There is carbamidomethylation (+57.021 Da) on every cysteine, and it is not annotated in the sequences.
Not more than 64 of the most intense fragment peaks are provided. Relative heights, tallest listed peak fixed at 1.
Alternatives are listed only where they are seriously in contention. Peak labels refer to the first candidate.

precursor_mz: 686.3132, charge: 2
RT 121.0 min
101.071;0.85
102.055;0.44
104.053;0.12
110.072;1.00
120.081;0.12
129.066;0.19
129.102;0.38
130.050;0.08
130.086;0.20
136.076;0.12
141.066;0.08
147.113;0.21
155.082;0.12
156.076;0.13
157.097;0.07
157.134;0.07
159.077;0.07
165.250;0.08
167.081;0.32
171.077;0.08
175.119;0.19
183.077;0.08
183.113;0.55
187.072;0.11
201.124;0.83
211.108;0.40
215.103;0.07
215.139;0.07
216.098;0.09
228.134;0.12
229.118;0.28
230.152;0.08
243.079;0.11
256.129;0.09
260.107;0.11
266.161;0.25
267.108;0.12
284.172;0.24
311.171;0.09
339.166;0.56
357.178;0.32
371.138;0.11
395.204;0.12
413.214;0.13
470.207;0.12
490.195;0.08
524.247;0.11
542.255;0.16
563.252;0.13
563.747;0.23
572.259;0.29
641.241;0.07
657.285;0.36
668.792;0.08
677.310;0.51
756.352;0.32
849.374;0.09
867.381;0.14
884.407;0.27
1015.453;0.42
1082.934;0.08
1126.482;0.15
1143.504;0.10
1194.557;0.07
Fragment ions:
  147.113 y1 +K
  284.172 y2 +H
  413.214 y3 +E
  542.255 y4 +E
  657.285 y5 +D
  756.352 y6 +V
  884.407 y7 +Q
  1015.453 y8 +M
  1143.504 y9 +Q
  572.259 y9(2+)
  229.118 b2 +EV
  357.178 b3 +Q
  129.102 y1-H2O
  130.086 y1-NH3
  266.161 y2-H2O
  395.204 y3-H2O
  524.247 y4-H2O
  867.381 y7-NH3
  1126.482 y9-NH3
  563.252 y9-H2O(2+)
  563.747 y9-NH3(2+)
  211.108 b2-H2O
  339.166 b3-H2O
  470.207 b4-H2O
  102.055 a1
  201.124 a2
  677.310 precursor-H2O(2+)
  215.103 VD internal
  228.134 VQ internal
  260.107 QM internal
  267.108 EH internal
  101.071 immonium Q
  104.053 immonium M
  110.072 immonium H
Top candidate: EVQMQVDEEHK (high, 99%)
PTMs: none
Monoisotopic mass: 1370.6136 Da
Intensity explained: 74%
Order not fixed by the main ion series: E1-V2

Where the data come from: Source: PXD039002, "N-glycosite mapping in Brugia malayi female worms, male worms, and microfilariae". Biological source: Brugia malayi. Sample conditions: material: whole worms; time: adult male; treatment: PNGase F deglycosylation in 18O water; extract: total tryptic peptides (no enrichment). The sample was digested using trypsin. MS instrument: Q Exactive.